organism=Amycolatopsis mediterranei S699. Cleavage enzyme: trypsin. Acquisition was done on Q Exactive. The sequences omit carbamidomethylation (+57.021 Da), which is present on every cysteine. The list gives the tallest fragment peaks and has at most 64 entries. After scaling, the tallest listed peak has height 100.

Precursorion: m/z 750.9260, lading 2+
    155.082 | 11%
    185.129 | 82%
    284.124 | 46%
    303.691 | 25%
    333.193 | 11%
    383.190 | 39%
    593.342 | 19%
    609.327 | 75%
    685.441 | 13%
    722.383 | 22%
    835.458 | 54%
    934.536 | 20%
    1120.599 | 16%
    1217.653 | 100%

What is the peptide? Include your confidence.
LAVPGEVLEFIASR
Confidence in the match: 0.99

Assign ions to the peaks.
internal-PG = 155.082, b2 = 185.129, internal-PGE = 284.124, internal-VPGE = 383.190, y5 = 593.342, y11^2+ = 609.327, y6 = 722.383, y8 = 934.536, y10 = 1120.599, y11 = 1217.653

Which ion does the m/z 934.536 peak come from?
m/z 934.536 is due to y8, that is, the last 8 residues (VLEFIASR), charge 1+.

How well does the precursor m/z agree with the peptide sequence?
The theoretical m/z is 750.9247, which gives an error of +1.8 ppm.